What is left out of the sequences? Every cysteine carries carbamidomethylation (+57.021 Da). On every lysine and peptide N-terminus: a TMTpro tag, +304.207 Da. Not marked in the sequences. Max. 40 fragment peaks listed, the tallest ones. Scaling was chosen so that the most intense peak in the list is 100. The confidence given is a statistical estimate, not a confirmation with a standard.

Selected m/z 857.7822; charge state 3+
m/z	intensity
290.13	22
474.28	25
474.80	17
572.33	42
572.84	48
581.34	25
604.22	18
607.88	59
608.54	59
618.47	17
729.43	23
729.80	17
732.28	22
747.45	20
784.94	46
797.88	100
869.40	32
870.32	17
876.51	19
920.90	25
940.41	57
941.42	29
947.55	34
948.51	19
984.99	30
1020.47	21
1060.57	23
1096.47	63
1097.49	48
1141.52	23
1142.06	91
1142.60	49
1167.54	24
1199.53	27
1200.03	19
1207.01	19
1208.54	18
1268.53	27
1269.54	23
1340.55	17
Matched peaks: 290.13: y2 +DR; 604.22: y6; 732.28: y7 +Q; 869.40: y8 +H; 940.41: y9 +A; 1096.47: y11 +GV; 1167.54: y12 +A; 1268.53: y13 +T; 618.47: b3 +LTV; 747.45: b4 +E; 876.51: b5 +E; 947.55: b6 +A; 474.28: b6++; 1060.57: b7 +L; 581.34: b8++ +T; 920.90: b16++; 984.99: b17++ +Q; 1020.47: b18++ +A; 1142.06: b21++ +GAD; 1199.53: b22++ +D; 729.43: b4-H2O or b12-H2O++; 870.32: y8 M+1; 941.42: y9 M+1; 948.51: b6 M+1; 1097.49: y11 M+1; 1269.54: y13 M+1
ID: LTVEEALTAATAGVAHQAGADDR
Reliability: 99%
Runners-up: -
PTMs: only the fixed ones | Calculated monoisotopic mass: 2570.3261 Da | Share of listed intensity explained: 59% | Cleavages seen: 16 of 22 | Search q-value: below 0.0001 | Observed mass: 2570.325 Da

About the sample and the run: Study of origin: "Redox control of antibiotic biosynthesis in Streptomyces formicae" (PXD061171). Sample origin: Streptomyces formicae. Sample details: material: whole-cell biomass; medium: SFM agar; time: 5 days growth. The digestion used trypsin. The instrument in this experiment was Orbitrap Eclipse; ions were fragmented by CID. Fragment masses are of low resolution, good to about 0.5 m/z.